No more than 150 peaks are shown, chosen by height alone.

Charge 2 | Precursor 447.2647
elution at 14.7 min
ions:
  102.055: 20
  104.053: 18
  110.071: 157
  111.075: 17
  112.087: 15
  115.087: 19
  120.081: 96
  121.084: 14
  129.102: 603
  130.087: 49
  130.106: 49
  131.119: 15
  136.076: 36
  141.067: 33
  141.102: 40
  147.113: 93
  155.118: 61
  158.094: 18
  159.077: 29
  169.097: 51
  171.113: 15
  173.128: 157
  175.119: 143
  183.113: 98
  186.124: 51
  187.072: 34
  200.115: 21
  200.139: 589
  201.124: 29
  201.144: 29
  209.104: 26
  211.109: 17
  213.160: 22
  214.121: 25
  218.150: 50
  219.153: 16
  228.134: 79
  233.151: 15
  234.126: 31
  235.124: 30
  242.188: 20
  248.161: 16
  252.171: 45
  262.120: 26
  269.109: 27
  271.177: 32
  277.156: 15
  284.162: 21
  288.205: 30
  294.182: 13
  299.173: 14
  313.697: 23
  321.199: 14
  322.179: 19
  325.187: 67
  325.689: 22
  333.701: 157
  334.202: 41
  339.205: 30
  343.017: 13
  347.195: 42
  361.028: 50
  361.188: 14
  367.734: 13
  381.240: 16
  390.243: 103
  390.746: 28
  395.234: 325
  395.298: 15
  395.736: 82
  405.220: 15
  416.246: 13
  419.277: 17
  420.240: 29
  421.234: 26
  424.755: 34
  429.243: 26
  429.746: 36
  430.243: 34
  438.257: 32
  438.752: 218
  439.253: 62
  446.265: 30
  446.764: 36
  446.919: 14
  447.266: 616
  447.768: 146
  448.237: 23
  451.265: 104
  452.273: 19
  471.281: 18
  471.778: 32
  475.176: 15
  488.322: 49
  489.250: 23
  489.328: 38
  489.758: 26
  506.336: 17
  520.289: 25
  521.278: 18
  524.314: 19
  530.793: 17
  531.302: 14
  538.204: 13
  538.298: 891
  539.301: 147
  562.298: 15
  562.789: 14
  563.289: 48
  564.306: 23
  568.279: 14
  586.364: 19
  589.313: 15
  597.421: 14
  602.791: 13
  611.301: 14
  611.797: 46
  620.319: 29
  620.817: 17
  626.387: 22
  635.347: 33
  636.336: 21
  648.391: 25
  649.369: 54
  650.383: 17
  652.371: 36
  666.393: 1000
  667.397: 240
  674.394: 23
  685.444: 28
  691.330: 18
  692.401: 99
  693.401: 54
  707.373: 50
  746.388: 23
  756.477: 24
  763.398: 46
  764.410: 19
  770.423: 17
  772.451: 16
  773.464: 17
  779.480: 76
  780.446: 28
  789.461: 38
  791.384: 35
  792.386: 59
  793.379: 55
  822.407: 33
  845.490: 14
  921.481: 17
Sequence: NLKSYIR
Match confidence: near certain
Modified residues: none; Calculated mass: 892.5131 Da; Precursor error: +2.0 ppm; Share of listed intensity explained: 53%; Cleavages seen: 6 of 6; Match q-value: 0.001; Protein: Trigger factor (tig, B2UQZ3); Location: 395-401; Observed mass: 892.515 Da; Stretches of unproven order: none
Annotation: 175.119 y1, 288.205 y2, 451.265 y3, 538.298 y4, 666.393 y5, 333.701 y5++, 779.480 y6, 390.243 y6++, 228.134 b2, 158.094 y1-NH3, 271.177 y2-NH3, 520.289 y4-H2O, 649.369 y5-NH3, 325.187 y5-NH3++, 381.240 y6-H2O++, 211.109 b2-NH3, 339.205 b3-NH3, 200.139 a2, 438.257 precursor-H2O++, 438.752 precursor-NH3++, 447.266 precursor++, 242.188 int(LK), 277.156 int(YI), 112.087 imm R-NH3, 136.076 imm Y, 201.144 a2 isotope, 325.689 y5-NH3++ isotope, 334.202 y5++ isotope, 390.746 y6++ isotope, 439.253 precursor-NH3++ isotope, 447.768 precursor++ isotope, 539.301 y4 isotope, 667.397 y5 isotope

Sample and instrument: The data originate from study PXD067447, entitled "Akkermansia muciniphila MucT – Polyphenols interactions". The sample is from Akkermansia muciniphila ATCC BAA-835. The sample: strain: MucT (ATCC BAA-835); material: cells; medium: basal medium; treatment: vehicle control; time: 12 h. Enzymatic digestion was performed using trypsin. Spectra were recorded on Orbitrap Exploris 480 using HCD fragmentation.